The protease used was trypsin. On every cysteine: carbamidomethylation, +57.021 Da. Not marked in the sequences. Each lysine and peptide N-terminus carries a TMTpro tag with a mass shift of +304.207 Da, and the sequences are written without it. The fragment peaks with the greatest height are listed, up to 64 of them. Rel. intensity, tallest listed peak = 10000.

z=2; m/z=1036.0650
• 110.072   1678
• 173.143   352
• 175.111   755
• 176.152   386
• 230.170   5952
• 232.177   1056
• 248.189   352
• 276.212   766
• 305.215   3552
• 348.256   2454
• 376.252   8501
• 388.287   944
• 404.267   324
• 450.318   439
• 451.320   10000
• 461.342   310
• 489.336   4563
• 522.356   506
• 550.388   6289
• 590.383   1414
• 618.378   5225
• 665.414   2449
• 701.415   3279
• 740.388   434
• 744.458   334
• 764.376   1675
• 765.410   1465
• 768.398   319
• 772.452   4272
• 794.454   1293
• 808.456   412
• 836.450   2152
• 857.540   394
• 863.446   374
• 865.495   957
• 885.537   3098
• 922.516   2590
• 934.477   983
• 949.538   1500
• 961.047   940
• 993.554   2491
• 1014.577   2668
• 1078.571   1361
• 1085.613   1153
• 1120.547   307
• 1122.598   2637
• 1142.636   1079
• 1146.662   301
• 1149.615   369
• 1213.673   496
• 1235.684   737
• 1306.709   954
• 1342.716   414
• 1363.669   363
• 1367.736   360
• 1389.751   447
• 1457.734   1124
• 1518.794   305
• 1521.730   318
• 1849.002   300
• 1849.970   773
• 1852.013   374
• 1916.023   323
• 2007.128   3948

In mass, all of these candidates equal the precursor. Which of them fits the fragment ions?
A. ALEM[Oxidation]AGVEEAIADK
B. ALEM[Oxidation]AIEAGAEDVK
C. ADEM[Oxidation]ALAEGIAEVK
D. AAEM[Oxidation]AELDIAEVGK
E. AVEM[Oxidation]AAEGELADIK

The peptide is ALEM[Oxidation]AIEAGAEDVK (B).

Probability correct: 0.99
Peak assignments:
305.215: cleaved tag
348.256: a1
376.252: b1
451.320: y1
461.342: a2
489.336: b2
550.388: y2
590.383: a3
618.378: b3
665.414: y3
701.415: b4-CH4SO
765.410: b4
772.452: b5-CH4SO
794.454: y4
808.456: a5
836.450: b5
865.495: y5
885.537: b6-CH4SO
922.516: y6
949.538: b6
993.554: y7
1014.577: b7-CH4SO
1078.571: b7
1085.613: b8-CH4SO
1122.598: y8
1142.636: b9-CH4SO
1149.615: b8
1213.673: b10-CH4SO
1235.684: y9
1306.709: y10
1342.716: b11-CH4SO
1389.751: y11-CH4SO
1518.794: y12-CH4SO
1521.730: b12